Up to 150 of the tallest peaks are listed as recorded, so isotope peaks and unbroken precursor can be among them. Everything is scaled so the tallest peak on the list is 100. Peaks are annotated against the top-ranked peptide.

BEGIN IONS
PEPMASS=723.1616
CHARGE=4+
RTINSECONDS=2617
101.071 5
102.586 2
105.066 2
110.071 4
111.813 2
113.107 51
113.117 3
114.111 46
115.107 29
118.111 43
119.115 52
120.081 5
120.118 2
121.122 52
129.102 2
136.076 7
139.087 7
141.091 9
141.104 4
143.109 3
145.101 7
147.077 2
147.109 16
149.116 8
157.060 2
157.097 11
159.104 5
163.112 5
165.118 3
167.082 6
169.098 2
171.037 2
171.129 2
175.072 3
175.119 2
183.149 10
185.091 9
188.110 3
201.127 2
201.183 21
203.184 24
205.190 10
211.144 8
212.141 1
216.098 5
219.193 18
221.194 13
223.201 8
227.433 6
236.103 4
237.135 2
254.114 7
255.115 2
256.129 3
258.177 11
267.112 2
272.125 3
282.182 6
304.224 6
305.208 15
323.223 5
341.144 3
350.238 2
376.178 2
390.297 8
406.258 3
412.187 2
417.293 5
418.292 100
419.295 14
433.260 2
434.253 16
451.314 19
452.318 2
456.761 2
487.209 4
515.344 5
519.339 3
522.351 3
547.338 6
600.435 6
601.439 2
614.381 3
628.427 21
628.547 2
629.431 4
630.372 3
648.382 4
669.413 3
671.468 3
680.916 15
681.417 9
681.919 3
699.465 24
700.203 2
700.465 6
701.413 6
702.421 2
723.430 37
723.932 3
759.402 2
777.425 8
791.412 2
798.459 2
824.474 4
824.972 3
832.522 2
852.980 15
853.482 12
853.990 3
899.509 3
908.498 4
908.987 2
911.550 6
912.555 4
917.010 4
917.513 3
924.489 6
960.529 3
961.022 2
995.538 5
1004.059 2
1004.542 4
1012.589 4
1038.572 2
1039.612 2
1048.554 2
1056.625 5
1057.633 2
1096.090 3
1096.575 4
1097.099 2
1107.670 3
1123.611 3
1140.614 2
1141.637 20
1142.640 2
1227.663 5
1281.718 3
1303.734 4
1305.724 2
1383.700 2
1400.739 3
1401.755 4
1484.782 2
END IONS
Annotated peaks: 101.071 immonium Q, 113.107 tag reporter, 113.117 tag reporter, 114.111 tag reporter, 115.107 tag reporter, 118.111 tag reporter, 119.115 tag reporter, 120.118 tag reporter, 121.122 tag reporter, 136.076 immonium Y, 216.098 GGT internal, 254.114 PSS-H2O internal, 255.115 PSS-H2O internal isotope, 256.129 APS internal, 272.125 PSS internal, 282.182 PIA internal, 390.297 a1, 418.292 b1, 419.295 b1 isotope, 451.314 y1, 452.318 y1 isotope, 515.344 b2, 547.338 PRPVP internal, 600.435 a3, 601.439 a3 isotope, 614.381 y2, 628.427 b3, 629.431 b3 isotope, 680.916 y9²⁺, 681.417 y9²⁺ isotope, 681.919 y9²⁺ 2nd isotope, 699.465 b4, 700.465 b4 isotope, 701.413 y3, 702.421 y3 isotope, 824.474 y12²⁺, 824.972 y12²⁺ isotope, 852.980 y13²⁺, 853.482 y13²⁺ isotope, 853.990 y13²⁺ 2nd isotope, 908.498 y14-NH3²⁺, 911.550 y5, 912.555 y5 isotope, 917.010 y14²⁺, 917.513 y14²⁺ isotope, 960.529 y15²⁺, 995.538 y16-NH3²⁺, 1038.572 b18²⁺, 1039.612 b8-H2O, 1096.090 y18²⁺, 1107.670 y7, 1227.663 y21-H2O²⁺, 1281.718 b11-H2O
Shortlist:
1) [+304.2054]-LPIAPSSSQGGTEPRPVPLSYK[+304.2054] - 99%
Mods: an iTRAQ 8-plex tag on the N-terminus and an iTRAQ 8-plex tag on K22; Elemental formula: C116[13C]14H213N33[15N]2O38; Theoretical neutral mass: 2888.6221 Da; Mass error: -1.7 ppm; Explained intensity: 57%; Backbone bonds with an ion: 15 of 21; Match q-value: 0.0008; From protein: sn-1-specific diacylglycerol lipase ABHD11 (ABHD11, A0A452FPW4); Position in protein: 25-46; Species: Capra hircus; Neutral mass: 2888.617 Da; Order not shown by the fragments: P5-S7, G11-E13, P14-R15, P16-V17

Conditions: Sample from Capra hircus. Sample details: strain: Anhui white goat; material: ovary; itraq mix: prepubertal and pubertal ovaries. The digest was prepared with trypsin. Note that the instrument was Q Exactive HF.